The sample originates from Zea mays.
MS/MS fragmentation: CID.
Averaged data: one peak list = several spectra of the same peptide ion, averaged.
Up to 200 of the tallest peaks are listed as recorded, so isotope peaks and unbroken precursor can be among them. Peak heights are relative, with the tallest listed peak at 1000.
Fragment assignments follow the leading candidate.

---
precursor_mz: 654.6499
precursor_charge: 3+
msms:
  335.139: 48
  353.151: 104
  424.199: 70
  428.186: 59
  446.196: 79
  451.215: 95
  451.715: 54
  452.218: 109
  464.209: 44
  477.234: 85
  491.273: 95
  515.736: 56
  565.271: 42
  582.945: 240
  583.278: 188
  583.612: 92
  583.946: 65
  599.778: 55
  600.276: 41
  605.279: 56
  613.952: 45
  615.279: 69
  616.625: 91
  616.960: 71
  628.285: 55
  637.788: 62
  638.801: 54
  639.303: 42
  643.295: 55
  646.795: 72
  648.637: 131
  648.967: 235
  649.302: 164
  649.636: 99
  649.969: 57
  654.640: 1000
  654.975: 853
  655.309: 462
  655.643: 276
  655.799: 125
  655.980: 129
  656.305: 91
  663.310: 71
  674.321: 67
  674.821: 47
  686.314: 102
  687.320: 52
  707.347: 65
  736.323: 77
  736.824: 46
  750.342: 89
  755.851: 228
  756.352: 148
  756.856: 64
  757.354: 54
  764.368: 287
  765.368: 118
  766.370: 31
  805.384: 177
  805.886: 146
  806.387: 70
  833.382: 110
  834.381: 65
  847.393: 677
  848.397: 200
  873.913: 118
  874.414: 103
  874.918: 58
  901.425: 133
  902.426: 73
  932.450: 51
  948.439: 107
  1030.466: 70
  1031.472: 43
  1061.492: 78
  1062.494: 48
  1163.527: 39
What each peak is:
y_5	491.273
y_7 +TD	707.347
y_8 +G	764.368
y_9 +H	901.425
y_9(2+)	451.215
y_10 +E	1030.466
y_10(2+)	515.736
y_11(2+) +V	565.271
y_12(2+) +F	638.801
y_13(2+) +A	674.321
y_14(2+) +Y	755.851
y_15(2+) +V	805.384
y_16(2+) +H	873.913
y_16(3+)	582.945
y_17(3+) +T	616.625
b_3 +NTH	353.151
b_4 +V	452.218
b_5 +Y	615.279
b_6 +A	686.314
b_7 +F	833.382
b_8 +V	932.450
b_9 +E	1061.492
b_10(2+) +H	599.778
b_11(2+) +G	628.285
b_13(2+) +TD	736.323
b_3-H2O	335.139
p-H2O(3+)	648.637
p-NH3(3+)	648.967
p(3+)	654.640
y_9(2+) 13C	451.715
y_16(3+) 13C	583.278
y_16(3+) 13C2	583.612
y_16(3+) 13C3	583.946
b_10(2+) 13C	600.276
y_17(3+) 13C	616.960
y_12(2+) 13C	639.303
p-NH3(3+) 13C	649.302
p-NH3(3+) 13C2	649.636
p-NH3(3+) 13C3	649.969
p(3+) 13C	654.975
p(3+) 13C2	655.309
p(3+) 13C3	655.643
y_13(2+) 13C	674.821
b_6 13C	687.320
b_13(2+) 13C	736.824
y_14(2+) 13C	756.352
y_14(2+) 13C2	756.856
y_14(2+) 13C3	757.354
y_8 13C	765.368
y_8 13C2	766.370
y_15(2+) 13C	805.886
y_15(2+) 13C2	806.387
b_7 13C	834.381
y_16(2+) 13C	874.414
y_16(2+) 13C2	874.918
y_9 13C	902.426
y_10 13C	1031.472
b_9 13C	1062.494
What it could be:
- NTHVYAFVEHGTDLGSSK | high, 99%
Modifications: none | Calculated monoisotopic mass: 1960.9279 Da | Intensity explained: 78% | Backbone bonds with an ion: 12 of 17 | Order taken from the database: T12-D13, L14-K18